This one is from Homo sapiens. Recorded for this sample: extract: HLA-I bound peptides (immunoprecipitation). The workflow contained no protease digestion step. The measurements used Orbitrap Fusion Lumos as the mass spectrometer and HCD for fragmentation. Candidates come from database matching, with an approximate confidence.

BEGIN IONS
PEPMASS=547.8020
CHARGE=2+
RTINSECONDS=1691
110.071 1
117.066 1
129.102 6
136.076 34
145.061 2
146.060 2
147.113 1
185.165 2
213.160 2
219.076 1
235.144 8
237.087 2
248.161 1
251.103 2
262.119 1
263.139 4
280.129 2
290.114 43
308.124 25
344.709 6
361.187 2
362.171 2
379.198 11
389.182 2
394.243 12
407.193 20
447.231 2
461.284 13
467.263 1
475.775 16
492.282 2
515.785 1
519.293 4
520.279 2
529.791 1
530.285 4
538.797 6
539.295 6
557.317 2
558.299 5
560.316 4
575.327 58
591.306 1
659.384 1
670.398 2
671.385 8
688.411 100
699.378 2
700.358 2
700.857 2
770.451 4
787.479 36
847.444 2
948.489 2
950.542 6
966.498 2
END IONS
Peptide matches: {"GSYVINGRTK": "99%"}
Calculated monoisotopic mass: 1093.5880 Da; Intensity explained: 93%; Protein match: Prolyl hydroxylase EGLN2 (EGLN2, Q96KS0); Order taken from the database: G7-R8
Fragment annotation: y6 at 688.41, y5 at 575.33, b3-18 at 290.11, y7 at 787.48, immonium Y at 136.08, b3 at 308.12, b4 at 407.19, y8(2+) at 475.78, y4 at 461.28, y7(2+) at 394.24, a4 at 379.20, y6-17 at 671.39, internal YV-28 at 235.14, y8 at 950.54, prec-18(2+) M+1 at 539.30, prec-18(2+) at 538.80, y6(2+) at 344.71, y1-18 at 129.10, y5-17 at 558.30, internal YV at 263.14, y9(2+) at 519.29, y7-17 at 770.45, y5-18 at 557.32, a5 at 492.28, a3 at 280.13, b5 at 520.28, b9 at 948.49, internal VI-28 at 185.17, y6-18 at 670.40, internal SY at 251.10, b4-18 at 389.18, b8 at 847.44, b2 at 145.06, internal VI at 213.16, y8-17(2+) at 467.26, y2 at 248.16, a2 at 117.07, y1 at 147.11